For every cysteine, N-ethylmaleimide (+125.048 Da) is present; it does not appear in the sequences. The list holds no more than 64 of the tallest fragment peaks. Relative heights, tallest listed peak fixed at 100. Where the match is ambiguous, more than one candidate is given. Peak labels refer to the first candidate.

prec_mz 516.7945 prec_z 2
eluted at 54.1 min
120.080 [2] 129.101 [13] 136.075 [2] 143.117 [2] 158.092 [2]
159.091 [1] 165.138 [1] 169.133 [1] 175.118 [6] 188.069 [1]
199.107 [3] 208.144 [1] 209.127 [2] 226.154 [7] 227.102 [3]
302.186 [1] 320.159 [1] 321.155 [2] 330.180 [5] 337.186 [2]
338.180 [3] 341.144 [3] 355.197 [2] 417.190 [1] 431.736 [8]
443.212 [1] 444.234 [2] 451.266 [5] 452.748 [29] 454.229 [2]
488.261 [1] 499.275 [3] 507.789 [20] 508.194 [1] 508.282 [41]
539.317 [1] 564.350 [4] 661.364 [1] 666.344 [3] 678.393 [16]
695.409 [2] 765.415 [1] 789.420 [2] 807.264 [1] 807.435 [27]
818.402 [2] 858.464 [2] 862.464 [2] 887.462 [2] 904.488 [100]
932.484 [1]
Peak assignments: 175.118 = y1; 338.180 = y2; 451.266 = y3; 564.350 = y4; 678.393 = y5; 807.435 = y6; 904.488 = y7; 452.748 = y7++; 226.154 = b2; 355.197 = b3; 695.409 = b6; 858.464 = b7; 158.092 = y1-NH3; 321.155 = y2-NH3; 661.364 = y5-NH3; 789.420 = y6-H2O; 887.462 = y7-NH3; 444.234 = y7-NH3++; 208.144 = b2-H2O; 209.127 = b2-NH3; 337.186 = b3-H2O; 507.789 = precursor-H2O++; 508.282 = precursor-NH3++; 199.107 = internal PE-CO; 227.102 = internal PE; 341.144 = internal PEN; 454.229 = internal PENL; 136.075 = immonium Y
Suggested sequence: KPENLLYR [very high, 98%]
Modified residues: none
Elemental formula: C47H77N13O13
Mass error: -1.9 ppm
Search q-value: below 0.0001
Neutral mass: 1031.574 Da
Order not shown by the fragments: none

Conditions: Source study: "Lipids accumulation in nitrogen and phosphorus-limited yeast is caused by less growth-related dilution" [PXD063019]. Organisms in this study: Yarrowia lipolytica and Rhodotorula toruloides. Conditions of this sample: strain: IFO0880; material: cells; method: label-free data-dependent acquisition, Orbitrap Fusion Lumos. Enzyme used for proteolysis: trypsin. The fragmentation method was HCD.